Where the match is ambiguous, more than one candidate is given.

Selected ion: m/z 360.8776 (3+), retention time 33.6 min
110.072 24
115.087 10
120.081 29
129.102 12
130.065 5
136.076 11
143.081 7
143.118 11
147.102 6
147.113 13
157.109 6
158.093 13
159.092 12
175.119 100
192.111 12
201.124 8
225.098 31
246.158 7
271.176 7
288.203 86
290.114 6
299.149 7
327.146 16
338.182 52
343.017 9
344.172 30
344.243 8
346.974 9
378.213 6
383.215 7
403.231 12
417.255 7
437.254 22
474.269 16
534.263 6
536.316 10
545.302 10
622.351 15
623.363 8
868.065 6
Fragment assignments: immonium H = 110.072; AA-CO internal = 115.087; AA internal = 143.081; y(1)-H2O = 157.109; y(1)-NH3 = 158.093; y(1) = 175.119; b(2) = 225.098; y(2)-NH3 = 271.176; y(2) = 288.203; b(3) = 338.182; y(3) = 403.231; b(4) = 437.254; y(4) = 474.269; b(5) = 536.316; y(5) = 545.302
Top candidate: SHLVVAADLR
Posterior probability: 99%
Modifications: none; Formula: C47H81N15O14; Calculated monoisotopic mass: 1079.6087 Da; Mass error: +2.1 ppm; Bond coverage: 8 of 9; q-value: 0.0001; Source protein: Uncharacterized protein (CHLRE_03g169750v5, A8IEU5); Location: 588-597; Taxon: Chlamydomonas reinhardtii; Observed mass: 1079.611 Da; Order taken from the database: S1-H2

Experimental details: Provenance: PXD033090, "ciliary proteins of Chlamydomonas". In terms of species, the sample is from Chlamydomonas reinhardtii. The sample: strain: 21gr (CC-1690, mt+); genotype: wild type; material: cilia. Cleaved with trypsin. The fragmentation method was HCD, and the measurements were made on Q Exactive HF.